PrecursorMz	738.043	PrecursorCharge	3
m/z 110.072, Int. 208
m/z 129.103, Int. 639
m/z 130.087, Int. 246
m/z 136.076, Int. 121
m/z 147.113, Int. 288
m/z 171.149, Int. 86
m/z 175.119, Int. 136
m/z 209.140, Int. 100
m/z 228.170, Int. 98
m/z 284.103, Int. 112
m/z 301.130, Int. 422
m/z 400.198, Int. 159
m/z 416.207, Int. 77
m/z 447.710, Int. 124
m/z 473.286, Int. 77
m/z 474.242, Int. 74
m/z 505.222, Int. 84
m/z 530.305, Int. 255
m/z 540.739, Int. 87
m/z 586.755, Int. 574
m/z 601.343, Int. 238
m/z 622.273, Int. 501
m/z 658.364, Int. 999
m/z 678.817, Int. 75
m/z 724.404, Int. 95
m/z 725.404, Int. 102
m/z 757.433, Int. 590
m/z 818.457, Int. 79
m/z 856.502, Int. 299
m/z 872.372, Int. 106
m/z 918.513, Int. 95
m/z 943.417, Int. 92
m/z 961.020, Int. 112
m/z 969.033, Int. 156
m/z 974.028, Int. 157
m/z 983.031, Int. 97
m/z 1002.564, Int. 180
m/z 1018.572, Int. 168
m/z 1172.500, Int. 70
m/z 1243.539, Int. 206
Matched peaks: 175.119 [y1]; 473.286 [y5]; 530.305 [y6]; 601.343 [y7]; 658.364 [y8]; 757.433 [y9]; 856.502 [y10]; 301.130 [b2]; 400.198 [b3]; 447.710 [b7++]; 1172.500 [b9]; 586.755 [b9++]; 1243.539 [b10]; 622.273 [b10++]; 678.817 [b11++]; 110.072 [imm(H)]; 136.076 [imm(Y)]
Possible identities: {"YHVIDHEYDAIVVGAGGAGLR": 0.99}
Mods: none | Elemental formula: C99H150N28O30 | Calculated monoisotopic mass: 2211.1073 Da | Cleavages seen: 12 of 20 | From protein: Succinate dehydrogenase [ubiquinone] flavoprotein subunit, mitochondrial (tca-12, A7UWT5) | Protein positions: 55-75 | Species: Neurospora crassa | Neutral mass: 2211.107 Da | Order not shown by the fragments: Y1-H2, I4-E7, Y8-D9, G17-L20

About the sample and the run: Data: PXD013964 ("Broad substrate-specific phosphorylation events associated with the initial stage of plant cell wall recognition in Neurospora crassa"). The sample under study is from Neurospora crassa. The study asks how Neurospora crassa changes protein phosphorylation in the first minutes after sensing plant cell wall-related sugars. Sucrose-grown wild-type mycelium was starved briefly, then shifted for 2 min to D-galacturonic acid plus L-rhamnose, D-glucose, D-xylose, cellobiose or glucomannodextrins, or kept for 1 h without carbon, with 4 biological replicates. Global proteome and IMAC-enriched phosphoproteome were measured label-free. The sample: strain: FGSC 2489; genotype: wild type; medium: Vogel's salts, pre-grown on 2% sucrose; treatment: D-galacturonic acid + L-rhamnose; dose: 1 mM each; time: 2 minute. Proteolysis was carried out with trypsin. The instrument was Q Exactive.